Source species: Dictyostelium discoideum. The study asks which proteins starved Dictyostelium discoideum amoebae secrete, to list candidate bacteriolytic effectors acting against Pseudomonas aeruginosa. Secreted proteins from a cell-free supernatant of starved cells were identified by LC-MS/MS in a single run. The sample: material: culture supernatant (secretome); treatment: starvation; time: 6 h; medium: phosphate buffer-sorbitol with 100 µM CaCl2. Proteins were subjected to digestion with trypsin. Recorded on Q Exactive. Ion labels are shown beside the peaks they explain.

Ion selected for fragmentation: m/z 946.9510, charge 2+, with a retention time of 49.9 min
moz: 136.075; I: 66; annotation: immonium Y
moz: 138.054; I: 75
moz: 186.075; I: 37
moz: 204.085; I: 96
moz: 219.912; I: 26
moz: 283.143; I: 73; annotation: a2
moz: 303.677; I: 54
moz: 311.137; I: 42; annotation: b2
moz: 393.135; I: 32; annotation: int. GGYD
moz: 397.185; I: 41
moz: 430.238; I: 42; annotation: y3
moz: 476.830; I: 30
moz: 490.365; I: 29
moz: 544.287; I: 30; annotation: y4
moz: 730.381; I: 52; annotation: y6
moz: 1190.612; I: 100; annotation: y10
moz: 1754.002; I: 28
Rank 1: YFGGYDPTYVSVNPWK
Confidence: very likely
Other candidates: nothing close
Mods: none
Formula: C92H121N19O25
Calculated monoisotopic mass: 1891.8781 Da
Mass error: +4.9 ppm
Cleavages seen: 5 of 15
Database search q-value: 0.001
From protein: IPT/TIG domain-containing protein (DDB_G0281967, Q54T73)
Location: 435-450
Measured neutral mass: 1891.887 Da
Order not fixed by the main ion series: Y1-F2, G3-D6, P7-V10, S11-V12, P14-K16